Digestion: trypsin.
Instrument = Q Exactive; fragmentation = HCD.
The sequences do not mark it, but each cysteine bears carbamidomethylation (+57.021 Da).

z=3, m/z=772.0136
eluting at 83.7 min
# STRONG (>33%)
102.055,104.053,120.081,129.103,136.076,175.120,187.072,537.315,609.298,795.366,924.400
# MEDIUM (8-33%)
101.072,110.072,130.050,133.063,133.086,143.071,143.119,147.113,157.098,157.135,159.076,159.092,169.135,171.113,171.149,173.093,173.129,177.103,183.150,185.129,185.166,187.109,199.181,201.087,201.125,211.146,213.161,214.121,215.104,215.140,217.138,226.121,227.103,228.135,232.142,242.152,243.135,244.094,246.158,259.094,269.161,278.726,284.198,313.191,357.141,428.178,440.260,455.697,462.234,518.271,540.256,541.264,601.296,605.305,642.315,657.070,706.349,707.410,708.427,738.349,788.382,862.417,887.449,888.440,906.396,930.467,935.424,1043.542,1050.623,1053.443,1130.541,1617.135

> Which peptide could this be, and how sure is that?
1. AFVHWFVGEGMEEGEFSEAR 99%

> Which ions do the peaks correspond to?
175.120 is y1+, 246.158 is y2+, 462.234 is y4+, 609.298 is y5+, 738.349 is y6+, 795.366 is y7+, 924.400 is y8+, 1053.443 is y9+, 788.382 is b6+, 887.449 is b7+, 1130.541 is b10+, 906.396 is y8-H2O+, 244.094 is internal GEG, 102.055 is immonium E, 104.053 is immonium M, 110.072 is immonium H, 120.081 is immonium F, 159.092 is immonium W